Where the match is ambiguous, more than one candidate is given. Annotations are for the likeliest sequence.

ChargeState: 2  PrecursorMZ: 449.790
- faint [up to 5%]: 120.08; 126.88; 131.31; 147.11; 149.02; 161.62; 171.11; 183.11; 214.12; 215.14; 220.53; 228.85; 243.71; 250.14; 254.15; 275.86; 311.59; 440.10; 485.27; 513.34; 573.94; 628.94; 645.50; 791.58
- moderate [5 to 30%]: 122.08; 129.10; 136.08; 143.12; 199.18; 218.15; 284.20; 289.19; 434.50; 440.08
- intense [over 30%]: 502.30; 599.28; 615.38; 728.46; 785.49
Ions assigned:
| m/z | ion |
|---|---|
| 147.11 | y1 +K |
| 218.15 | y2 +A |
| 289.19 | y3 +A |
| 502.30 | y5 +NV |
| 615.38 | y6 +L |
| 728.46 | y7 +L |
| 785.49 | y8 +G |
| 171.11 | b2 +LG |
| 284.20 | b3 +L |
| 129.10 | y1-H2O |
| 485.27 | y5-NH3 |
| 143.12 | a2 |
| 214.12 | internal-NV |
Possible sequences:
1. LGLLNVAAK, probability 0.99
Elemental formula: C41H75N11O11; Calculated monoisotopic mass: 897.5648 Da; Bonds covered: 7 of 8; Measured neutral mass: 897.565 Da

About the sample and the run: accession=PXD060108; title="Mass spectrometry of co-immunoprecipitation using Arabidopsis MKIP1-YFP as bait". The sample was obtained from Arabidopsis thaliana. Recorded for this sample: strain: Col-0; extract: anti-YFP co-immunoprecipitate. Cleavage enzyme: trypsin. Instrument: Q Exactive. Fragment m/z values are singly charged equivalents where a charge could be assigned, and as recorded otherwise.